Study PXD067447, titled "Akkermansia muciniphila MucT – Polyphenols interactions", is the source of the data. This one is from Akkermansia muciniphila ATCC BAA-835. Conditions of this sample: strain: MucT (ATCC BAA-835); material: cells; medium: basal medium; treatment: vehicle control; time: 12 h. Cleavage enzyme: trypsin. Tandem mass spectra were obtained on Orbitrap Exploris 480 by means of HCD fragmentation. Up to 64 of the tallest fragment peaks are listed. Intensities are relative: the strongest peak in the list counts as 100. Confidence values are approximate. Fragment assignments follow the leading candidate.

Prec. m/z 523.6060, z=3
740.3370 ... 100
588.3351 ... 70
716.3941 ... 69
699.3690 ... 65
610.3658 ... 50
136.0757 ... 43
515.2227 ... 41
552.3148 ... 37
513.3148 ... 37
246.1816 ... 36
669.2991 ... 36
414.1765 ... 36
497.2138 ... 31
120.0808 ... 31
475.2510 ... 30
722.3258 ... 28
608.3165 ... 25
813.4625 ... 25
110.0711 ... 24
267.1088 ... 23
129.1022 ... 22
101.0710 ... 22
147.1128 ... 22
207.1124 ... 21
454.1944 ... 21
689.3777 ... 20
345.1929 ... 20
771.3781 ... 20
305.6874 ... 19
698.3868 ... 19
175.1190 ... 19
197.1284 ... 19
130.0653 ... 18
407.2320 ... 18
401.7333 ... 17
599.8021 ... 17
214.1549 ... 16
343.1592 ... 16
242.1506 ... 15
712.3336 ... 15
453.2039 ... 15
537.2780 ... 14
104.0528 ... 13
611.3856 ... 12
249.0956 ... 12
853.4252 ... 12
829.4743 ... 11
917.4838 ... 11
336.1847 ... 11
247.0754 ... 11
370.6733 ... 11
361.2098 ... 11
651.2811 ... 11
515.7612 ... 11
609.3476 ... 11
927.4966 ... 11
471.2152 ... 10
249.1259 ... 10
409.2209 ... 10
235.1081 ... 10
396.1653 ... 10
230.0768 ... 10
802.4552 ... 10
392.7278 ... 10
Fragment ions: 101.0710 (imm(Q)) | 110.0711 (imm(H)) | 120.0808 (imm(F)) | 129.1022 (y(1)-H2O) | 147.1128 (y(1)) | 214.1549 (internal-IQ-CO) | 230.0768 (internal-ND) | 242.1506 (internal-IQ) | 246.1816 (y(2)) | 249.0956 (b(2)-H2O) | 267.1088 (b(2)) | 343.1592 (internal-LND) | 361.2098 (y(3)) | 370.6733 (b(7)++) | 396.1653 (b(3)-H2O) | 414.1765 (b(3)) | 475.2510 (y(4)) | 497.2138 (b(4)-H2O) | 515.2227 (b(4)) | 588.3351 (y(5)) | 669.2991 (b(6)) | 698.3868 (y(6)-H2O) | 699.3690 (y(6)-NH3) | 716.3941 (y(6)) | 722.3258 (b(7)-H2O) | 740.3370 (b(7)) | 829.4743 (y(7)) | 853.4252 (b(8))
Sequence: EHFTPGAIQLNDVK 0.99
Calculated mass: 1567.7995 Da
Mass error: -2.1 ppm
Matched intensity: 56%
Precursor neutral mass: 1567.796 Da
Stretches of unproven order: E1-H2, P5-G6